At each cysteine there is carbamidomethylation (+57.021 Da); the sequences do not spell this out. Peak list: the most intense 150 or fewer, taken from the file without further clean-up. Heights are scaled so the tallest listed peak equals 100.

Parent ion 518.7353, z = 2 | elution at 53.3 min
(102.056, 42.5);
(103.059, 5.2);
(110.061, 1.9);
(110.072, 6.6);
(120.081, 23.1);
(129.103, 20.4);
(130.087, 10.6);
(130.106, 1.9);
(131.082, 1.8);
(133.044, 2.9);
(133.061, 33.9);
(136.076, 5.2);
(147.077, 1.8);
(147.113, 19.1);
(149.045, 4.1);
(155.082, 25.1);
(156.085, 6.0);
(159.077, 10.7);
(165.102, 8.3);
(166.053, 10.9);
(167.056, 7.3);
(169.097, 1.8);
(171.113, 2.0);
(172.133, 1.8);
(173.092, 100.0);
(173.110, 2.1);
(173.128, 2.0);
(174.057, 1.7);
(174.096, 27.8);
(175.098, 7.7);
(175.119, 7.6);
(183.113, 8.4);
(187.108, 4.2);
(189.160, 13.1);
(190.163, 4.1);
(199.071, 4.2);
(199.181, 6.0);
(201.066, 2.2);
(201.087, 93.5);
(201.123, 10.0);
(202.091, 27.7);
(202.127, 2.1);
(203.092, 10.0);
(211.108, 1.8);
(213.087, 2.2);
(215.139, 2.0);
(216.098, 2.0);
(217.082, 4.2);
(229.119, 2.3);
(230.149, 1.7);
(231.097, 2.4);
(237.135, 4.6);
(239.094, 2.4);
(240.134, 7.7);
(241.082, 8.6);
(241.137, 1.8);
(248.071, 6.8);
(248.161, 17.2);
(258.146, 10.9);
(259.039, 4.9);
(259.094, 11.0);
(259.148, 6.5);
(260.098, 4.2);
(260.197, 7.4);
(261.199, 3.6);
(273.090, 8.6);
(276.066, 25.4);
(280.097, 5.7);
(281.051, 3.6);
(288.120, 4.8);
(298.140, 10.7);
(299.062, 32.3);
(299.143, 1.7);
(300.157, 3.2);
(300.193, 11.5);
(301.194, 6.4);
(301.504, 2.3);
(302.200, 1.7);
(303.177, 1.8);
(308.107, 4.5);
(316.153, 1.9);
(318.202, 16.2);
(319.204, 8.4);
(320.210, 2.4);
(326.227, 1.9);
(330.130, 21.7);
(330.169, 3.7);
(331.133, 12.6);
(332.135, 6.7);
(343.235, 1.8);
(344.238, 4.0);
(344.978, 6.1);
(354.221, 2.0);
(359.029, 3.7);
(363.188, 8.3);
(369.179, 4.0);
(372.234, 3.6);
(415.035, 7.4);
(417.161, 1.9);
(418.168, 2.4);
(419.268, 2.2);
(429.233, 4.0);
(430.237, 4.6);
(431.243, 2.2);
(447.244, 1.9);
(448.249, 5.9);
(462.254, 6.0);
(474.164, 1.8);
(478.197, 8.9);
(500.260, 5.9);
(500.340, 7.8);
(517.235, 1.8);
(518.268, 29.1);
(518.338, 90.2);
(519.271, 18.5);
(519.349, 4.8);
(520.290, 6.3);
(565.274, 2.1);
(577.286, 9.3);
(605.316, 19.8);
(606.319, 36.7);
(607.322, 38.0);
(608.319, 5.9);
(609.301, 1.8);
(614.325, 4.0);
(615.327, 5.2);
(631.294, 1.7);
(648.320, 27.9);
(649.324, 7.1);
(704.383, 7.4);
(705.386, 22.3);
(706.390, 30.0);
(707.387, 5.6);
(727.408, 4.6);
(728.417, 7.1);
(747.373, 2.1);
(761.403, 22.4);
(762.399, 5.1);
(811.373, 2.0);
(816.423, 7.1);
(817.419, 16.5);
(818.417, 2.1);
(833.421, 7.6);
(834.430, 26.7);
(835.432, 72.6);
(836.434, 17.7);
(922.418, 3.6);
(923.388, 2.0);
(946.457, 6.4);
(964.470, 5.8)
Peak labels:
129.10	y1-H2O
130.09	y1-NH3
130.11	y1-H2O M+1
133.04	imm C(cam)
147.11	y1
230.15	y2-H2O
248.07	a2
248.16	y2
276.07	b2
316.15	y6-NH3^2+
363.19	y3
462.25	y4
577.29	y5
631.29	y6-NH3
648.32	y6
649.32	y6 M+1
761.40	y7
762.40	y7 M+1
Top hit: DCLADVDTK
Est. probability: 0.90
Alternatives: -
Modifications: only the fixed ones; Formula: C41H69N11O18S; Mass error: +1.7 ppm; Explained intensity: 12%; Backbone bonds with an ion: 7 of 8; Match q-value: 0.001

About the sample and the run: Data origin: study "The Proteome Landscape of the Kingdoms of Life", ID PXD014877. Experimental condition: organism: Gallus gallus; fraction: high-pH fraction 7. Enzyme: trypsin. Instrument: Q Exactive, HCD.